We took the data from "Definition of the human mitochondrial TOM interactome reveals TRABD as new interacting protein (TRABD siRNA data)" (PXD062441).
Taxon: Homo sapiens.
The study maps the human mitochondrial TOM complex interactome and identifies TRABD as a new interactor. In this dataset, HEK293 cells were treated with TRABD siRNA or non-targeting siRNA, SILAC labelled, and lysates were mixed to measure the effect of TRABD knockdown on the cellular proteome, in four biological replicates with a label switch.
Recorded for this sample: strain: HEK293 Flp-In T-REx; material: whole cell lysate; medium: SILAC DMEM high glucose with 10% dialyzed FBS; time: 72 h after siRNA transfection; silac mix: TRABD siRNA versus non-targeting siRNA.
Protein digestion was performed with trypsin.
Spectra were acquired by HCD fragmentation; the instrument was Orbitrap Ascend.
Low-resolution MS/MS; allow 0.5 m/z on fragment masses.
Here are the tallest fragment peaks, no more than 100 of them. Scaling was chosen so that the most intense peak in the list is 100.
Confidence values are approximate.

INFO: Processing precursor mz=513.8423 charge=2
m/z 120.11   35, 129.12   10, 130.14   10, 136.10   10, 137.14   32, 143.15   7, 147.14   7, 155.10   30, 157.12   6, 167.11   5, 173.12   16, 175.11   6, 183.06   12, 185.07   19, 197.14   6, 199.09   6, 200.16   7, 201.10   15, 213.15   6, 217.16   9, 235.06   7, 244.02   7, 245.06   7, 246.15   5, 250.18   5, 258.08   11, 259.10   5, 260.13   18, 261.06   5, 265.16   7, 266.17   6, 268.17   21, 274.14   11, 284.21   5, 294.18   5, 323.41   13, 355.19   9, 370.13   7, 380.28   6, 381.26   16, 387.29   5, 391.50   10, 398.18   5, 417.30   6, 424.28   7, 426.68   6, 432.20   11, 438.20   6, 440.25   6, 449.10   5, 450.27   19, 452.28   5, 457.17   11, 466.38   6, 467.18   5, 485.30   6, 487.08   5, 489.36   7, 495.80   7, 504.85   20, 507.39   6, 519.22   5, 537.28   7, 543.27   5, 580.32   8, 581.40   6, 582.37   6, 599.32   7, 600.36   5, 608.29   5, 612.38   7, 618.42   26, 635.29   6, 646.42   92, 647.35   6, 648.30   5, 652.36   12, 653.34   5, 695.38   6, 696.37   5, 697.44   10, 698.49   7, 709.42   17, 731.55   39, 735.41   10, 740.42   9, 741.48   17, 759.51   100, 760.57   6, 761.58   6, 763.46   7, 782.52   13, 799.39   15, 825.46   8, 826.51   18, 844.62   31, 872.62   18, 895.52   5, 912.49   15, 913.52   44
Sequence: R[+10.0083]VPSPVLIK[+8.0142] [almost certain]
Chemical formula: C35[13C]12H85N7[15N]6O11
Cleavages seen: 6 of 8
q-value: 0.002
Protein match: RRP12-like protein (RRP12, Q5JTH9)
Residues: 177-185
Protein's organism: Homo sapiens
Measured neutral mass: 1025.670 Da
Order not shown by the fragments: R1-V2, P3-S4
Explained peaks: {"b7": 759.51, "b6": 646.42, "y1-H2O": 137.14, "y1": 155.10, "a6": 618.42, "y2": 268.17, "p-H2O++": 504.85, "b4": 450.27, "b8": 872.62, "b7-H2O": 741.48, "y3": 381.26, "b4-H2O": 432.20, "b5++": 274.14, "y7": 761.58, "b7 M+1": 760.57, "y2-H2O": 250.18}